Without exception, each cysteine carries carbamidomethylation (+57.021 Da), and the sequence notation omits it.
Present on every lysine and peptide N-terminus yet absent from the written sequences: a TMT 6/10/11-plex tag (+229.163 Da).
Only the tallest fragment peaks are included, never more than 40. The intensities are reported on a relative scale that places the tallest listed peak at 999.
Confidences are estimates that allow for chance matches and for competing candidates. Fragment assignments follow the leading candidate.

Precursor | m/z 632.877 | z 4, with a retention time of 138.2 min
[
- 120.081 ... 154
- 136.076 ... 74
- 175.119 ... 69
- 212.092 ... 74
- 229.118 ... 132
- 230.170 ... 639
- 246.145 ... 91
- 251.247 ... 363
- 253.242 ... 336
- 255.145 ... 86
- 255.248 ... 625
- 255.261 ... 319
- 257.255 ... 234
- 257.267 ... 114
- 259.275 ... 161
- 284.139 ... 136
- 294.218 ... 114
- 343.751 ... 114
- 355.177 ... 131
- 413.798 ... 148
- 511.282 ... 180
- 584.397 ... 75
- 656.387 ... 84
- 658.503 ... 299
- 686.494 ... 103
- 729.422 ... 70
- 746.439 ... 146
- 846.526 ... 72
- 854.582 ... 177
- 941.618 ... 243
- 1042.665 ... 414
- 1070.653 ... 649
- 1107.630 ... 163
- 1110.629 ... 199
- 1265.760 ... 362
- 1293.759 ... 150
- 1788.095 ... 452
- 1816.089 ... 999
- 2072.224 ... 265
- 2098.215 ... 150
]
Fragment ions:
imm F	120.081
y2-NH3	229.118
whole tag	230.170
y2	246.145
b1(2+)	294.218
b2(2+)	343.751
internal PWA	355.177
b9(2+)	656.387
a2	658.503
b2	686.494
internal PGSFK	746.439
b4	854.582
b5	941.618
a6	1042.665
b6	1070.653
b9-H2O	1293.759
a11	1788.095
b11	1816.089
ID: KVPASEPGSFKPWALNI
Estimated confidence: 99%
Other candidates: none close
Molecular formula: C111[13C]12H193N24[15N]3O29
Explained intensity: 54%
Residues the ladder does not order: P3-A4, P7-S9, F10-K11, P12-L15, N16-I17

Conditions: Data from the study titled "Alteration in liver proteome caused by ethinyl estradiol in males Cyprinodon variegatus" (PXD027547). Material from Cyprinodon variegatus was analysed. The sample: run type: fraction series; material: liver; sex: male; TMT mix: 5 ethinyl estradiol 100 ng/L pools and 5 solvent control (DMSO) pools; time: 7 days exposure. Protease used: trypsin. For these measurements the instrument was LTQ Orbitrap Elite.